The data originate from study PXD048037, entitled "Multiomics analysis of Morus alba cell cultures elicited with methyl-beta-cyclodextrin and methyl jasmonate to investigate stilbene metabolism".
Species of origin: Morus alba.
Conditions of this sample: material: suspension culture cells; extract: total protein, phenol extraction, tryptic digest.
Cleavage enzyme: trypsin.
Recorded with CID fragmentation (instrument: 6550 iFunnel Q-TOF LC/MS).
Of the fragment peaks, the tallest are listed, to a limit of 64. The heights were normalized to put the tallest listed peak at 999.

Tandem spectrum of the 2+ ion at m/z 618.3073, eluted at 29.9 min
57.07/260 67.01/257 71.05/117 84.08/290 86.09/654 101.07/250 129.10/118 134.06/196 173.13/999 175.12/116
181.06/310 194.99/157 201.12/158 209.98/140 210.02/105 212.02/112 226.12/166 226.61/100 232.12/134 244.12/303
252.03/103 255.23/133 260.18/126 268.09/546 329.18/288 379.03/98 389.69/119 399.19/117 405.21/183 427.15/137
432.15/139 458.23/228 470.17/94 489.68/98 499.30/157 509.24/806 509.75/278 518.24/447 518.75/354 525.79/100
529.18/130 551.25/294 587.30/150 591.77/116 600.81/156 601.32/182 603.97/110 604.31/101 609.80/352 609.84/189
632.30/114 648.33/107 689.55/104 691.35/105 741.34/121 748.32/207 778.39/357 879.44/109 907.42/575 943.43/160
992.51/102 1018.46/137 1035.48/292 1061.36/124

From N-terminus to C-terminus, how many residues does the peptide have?
11 amino acid residues.

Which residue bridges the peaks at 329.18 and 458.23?
Observed difference: 129.05. Matching residue: glutamate (E). Residue mass: 129.04.

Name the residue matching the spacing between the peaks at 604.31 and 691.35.
The peaks are 87.04 apart, matching serine (S) with residue mass 87.03.

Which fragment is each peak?
86.09 (immonium L/I); 101.07 (immonium Q); 173.13 (a2); 175.12 (y1); 201.12 (b2); 329.18 (b3); 389.69 (y7^2+); 458.23 (b4); 509.24 (y9-18^2+); 518.24 (y9^2+); 587.30 (y5-17); 604.31 (y5); 609.80 (prec-17^2+); 691.35 (y6); 778.39 (y7); 907.42 (y8); 1018.46 (y9-17); 1035.48 (y9)

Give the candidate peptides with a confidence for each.
SIQESSNCIVR (99%)